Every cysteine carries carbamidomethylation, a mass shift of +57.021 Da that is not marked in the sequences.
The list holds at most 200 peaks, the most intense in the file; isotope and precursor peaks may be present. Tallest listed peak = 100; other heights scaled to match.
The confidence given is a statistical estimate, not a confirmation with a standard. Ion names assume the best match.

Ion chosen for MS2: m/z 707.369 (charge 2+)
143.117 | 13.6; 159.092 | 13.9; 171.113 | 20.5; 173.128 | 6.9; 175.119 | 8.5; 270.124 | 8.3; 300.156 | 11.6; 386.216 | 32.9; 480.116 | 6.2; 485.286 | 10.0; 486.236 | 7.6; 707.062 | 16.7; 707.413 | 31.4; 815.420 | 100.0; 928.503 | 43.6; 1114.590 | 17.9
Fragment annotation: 143.117 -> a2, 159.092 -> imm. W, 171.113 -> b2, 175.119 -> y1, 300.156 -> b3, 486.236 -> b4, 815.420 -> y6, 928.503 -> y7, 1114.590 -> y8
Sequences that fit:
1) GLEWLGRTYYR, probability 0.99
Mods: none | Formula: C66H96N18O17 | Monoisotopic mass: 1412.7201 Da | Cleavages seen: 5 of 10 | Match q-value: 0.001 | Protein: Immunoglobulin heavy variable 6-1 (IGHV6-1, A0A0B4J1U7) | Position in protein: 66-76 | Species: Homo sapiens | Neutral mass: 1412.723 Da

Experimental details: Species listed for the study: Homo sapiens and Mus musculus. Experimental condition: material: spermatogonia cell line lysate; treatment: control IgG pull-down. Proteolysis: trypsin. The data come from Orbitrap Fusion Lumos. Fragment peaks have been charge-reduced to 1+ wherever their charge could be determined.